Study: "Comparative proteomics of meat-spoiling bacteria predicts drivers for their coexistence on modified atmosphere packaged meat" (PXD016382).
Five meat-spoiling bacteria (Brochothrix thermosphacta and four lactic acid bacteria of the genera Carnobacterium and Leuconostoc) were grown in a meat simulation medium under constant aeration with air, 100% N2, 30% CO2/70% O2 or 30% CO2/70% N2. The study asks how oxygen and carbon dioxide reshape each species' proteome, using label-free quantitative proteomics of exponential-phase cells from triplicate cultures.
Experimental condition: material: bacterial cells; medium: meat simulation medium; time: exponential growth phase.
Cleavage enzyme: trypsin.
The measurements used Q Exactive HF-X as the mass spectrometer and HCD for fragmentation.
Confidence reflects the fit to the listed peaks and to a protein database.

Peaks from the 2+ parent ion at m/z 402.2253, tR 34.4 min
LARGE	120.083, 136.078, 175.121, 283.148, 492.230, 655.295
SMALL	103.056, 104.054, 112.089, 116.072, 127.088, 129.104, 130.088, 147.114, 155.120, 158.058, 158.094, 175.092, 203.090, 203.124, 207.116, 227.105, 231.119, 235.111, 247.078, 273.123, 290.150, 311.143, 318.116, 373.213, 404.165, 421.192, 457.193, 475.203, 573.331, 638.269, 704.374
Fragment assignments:
y1 +K	147.114
y3 +PE	373.213
y5 +SL	573.331
y6 +M	704.374
b2 +VM	231.119
y1-18	129.104
y1-17	130.088
a2	203.124
immonium M	104.054
ID: VMSLPEK
Probability correct: 0.90
Modifications: none; Elemental formula: C35H62N8O11S; Monoisotopic mass: 802.4259 Da; Error: +12.6 ppm; Explained intensity: 8%; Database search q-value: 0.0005